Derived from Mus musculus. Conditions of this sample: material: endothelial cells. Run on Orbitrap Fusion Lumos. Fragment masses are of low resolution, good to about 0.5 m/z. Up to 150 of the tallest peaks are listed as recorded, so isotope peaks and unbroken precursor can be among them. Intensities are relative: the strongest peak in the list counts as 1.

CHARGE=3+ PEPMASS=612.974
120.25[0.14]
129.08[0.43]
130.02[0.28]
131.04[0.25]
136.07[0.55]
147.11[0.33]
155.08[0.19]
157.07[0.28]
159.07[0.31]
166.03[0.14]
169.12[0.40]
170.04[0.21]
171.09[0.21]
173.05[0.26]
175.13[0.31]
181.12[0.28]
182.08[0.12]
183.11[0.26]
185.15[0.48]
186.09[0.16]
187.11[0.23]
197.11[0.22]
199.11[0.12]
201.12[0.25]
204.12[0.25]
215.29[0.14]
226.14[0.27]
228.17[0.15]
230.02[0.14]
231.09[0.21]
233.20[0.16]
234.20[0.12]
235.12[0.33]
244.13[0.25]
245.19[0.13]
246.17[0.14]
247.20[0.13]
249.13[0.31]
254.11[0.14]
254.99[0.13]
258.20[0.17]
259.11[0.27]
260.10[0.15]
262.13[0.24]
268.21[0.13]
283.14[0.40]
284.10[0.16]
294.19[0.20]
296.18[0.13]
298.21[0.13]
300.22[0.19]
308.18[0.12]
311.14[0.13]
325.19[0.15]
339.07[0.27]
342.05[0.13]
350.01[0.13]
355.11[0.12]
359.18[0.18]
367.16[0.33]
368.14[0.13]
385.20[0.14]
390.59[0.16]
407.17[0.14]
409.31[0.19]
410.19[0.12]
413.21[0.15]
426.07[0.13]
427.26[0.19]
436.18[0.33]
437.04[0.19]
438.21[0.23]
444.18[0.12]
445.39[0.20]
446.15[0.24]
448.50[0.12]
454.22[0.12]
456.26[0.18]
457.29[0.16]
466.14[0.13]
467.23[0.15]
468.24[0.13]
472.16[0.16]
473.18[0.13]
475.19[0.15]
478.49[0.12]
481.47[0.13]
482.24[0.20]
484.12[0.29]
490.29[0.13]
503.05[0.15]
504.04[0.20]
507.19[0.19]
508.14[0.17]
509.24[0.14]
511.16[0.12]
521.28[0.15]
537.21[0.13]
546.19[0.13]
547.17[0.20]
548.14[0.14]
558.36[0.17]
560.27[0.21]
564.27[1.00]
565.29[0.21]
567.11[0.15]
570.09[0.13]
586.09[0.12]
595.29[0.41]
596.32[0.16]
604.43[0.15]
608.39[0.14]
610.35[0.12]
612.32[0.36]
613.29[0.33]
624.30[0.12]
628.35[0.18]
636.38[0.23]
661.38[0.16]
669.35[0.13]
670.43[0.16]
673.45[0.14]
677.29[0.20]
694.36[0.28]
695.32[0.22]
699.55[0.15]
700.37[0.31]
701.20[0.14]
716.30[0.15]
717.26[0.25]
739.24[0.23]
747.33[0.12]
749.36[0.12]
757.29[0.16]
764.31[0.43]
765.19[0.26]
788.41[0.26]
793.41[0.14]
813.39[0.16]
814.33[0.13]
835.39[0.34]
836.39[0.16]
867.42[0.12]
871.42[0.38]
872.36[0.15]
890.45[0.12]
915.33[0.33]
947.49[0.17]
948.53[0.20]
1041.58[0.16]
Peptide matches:
* NM[Oxidation]PSLSAATLASLGGTSSR	99%
Elemental formula: C74H129N23O29S; Monoisotopic mass: 1835.9047 Da; Matched intensity: 16%; Measured neutral mass: 1835.900 Da
Annotation: y1 (175.13), y5 (507.19), y6 (564.27), y7 (677.29), y8 (764.31), y9 (835.39), y10 (948.53), b3 (359.18), b4 (446.15), b7 (717.26), b9 2+ (445.39), b15 2+ (694.36), b9-H2O 2+ (436.18), y2 or b2 (262.13), y6 M+1 (565.29), y8 M+1 (765.19), y9 M+1 (836.39)